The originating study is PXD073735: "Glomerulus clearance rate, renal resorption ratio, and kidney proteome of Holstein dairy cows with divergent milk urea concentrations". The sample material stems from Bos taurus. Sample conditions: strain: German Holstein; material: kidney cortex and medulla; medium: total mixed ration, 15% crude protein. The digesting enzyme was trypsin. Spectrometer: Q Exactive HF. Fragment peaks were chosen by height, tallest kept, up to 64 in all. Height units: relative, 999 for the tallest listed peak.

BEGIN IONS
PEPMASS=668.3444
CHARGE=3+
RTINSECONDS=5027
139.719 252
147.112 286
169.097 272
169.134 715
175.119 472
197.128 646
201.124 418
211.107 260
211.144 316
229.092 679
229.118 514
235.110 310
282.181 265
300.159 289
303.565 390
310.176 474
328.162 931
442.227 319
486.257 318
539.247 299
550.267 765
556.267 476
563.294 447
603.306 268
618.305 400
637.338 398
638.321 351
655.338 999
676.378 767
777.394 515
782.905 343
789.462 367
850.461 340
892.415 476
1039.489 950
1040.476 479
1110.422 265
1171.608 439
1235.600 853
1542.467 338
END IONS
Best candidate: (fo)-ISVNNVLPVFDNLM(ox)QQK (85%) or another sequence or form (15%)
Formula: C88H143N23O28S
Explained intensity: 65%
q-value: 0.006
Order not shown by the fragments: I1-S2, V3-N4, P8-V9, N12-L13, M14-Q16
Matched peaks: {"y1": 147.11, "y4": 550.27, "y6": 777.39, "y7": 892.42, "y8": 1039.49, "y10": 1235.60, "y10++": 618.31, "b2": 229.12, "b4": 442.23, "b5": 556.27, "b6": 655.34, "y10-CH4SO": 1171.61, "b2-H2O": 211.11, "b3-H2O": 310.18, "b5-NH3": 539.25, "b6-NH3": 638.32, "a2": 201.12, "int PV-CO": 169.13, "int PV": 197.13, "int LP": 211.14, "int NN": 229.09, "int VNN": 328.16}